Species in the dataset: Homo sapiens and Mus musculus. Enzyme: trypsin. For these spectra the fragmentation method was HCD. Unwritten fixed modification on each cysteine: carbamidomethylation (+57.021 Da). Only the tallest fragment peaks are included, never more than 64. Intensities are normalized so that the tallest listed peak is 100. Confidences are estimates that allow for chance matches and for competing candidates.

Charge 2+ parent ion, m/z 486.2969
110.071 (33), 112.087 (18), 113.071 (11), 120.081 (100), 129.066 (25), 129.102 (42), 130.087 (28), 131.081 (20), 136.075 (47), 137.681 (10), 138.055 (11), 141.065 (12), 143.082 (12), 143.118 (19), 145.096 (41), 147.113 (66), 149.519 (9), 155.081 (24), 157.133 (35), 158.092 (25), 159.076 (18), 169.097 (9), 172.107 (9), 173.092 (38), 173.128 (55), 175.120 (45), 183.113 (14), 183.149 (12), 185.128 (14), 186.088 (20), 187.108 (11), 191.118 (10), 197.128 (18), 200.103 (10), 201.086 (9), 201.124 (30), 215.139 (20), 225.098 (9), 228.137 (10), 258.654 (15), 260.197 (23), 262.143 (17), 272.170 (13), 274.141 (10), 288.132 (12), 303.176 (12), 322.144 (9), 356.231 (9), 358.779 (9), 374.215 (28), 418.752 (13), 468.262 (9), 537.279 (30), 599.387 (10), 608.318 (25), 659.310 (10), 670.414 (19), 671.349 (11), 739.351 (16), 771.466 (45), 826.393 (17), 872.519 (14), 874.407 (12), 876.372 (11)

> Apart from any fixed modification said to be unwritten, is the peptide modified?
No reportable modification.

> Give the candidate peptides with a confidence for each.
VTTALPTLR
Certainty: almost certain, 98%

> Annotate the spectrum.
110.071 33 unassigned
112.087 18 Imm-R-NH3
113.071 11 unassigned
120.081 100 unassigned
129.066 25 unassigned
129.102 42 unassigned
130.087 28 unassigned
131.081 20 unassigned
136.075 47 unassigned
137.681 10 unassigned
138.055 11 unassigned
141.065 12 unassigned
143.082 12 unassigned
143.118 19 unassigned
145.096 41 unassigned
147.113 66 unassigned
149.519 9 unassigned
155.081 24 unassigned
157.133 35 unassigned
158.092 25 y1-NH3+
159.076 18 unassigned
169.097 9 unassigned
172.107 9 unassigned
173.092 38 unassigned
173.128 55 a2+
175.120 45 y1+
183.113 14 b2-H2O+
183.149 12 unassigned
185.128 14 unassigned
186.088 20 unassigned
187.108 11 unassigned
191.118 10 unassigned
197.128 18 unassigned
200.103 10 unassigned
201.086 9 unassigned
201.124 30 b2+
215.139 20 unassigned
225.098 9 unassigned
228.137 10 unassigned
258.654 15 unassigned
260.197 23 unassigned
262.143 17 unassigned
272.170 13 unassigned
274.141 10 unassigned
288.132 12 unassigned
303.176 12 unassigned
322.144 9 unassigned
356.231 9 unassigned
358.779 9 unassigned
374.215 28 unassigned
418.752 13 unassigned
468.262 9 unassigned
537.279 30 unassigned
599.387 10 y5+
608.318 25 unassigned
659.310 10 unassigned
670.414 19 y6+
671.349 11 unassigned
739.351 16 unassigned
771.466 45 y7+
826.393 17 unassigned
872.519 14 y8+
874.407 12 unassigned
876.372 11 unassigned
Likely also present: AGAGSATLSMAYAGAR, 3+, precursor 485.57. Ions: 129.066 b2+; 200.103 b3+; 303.176 y3+; 374.215 y4+; 537.279 y5+; 608.318 y6+; 739.351 y7+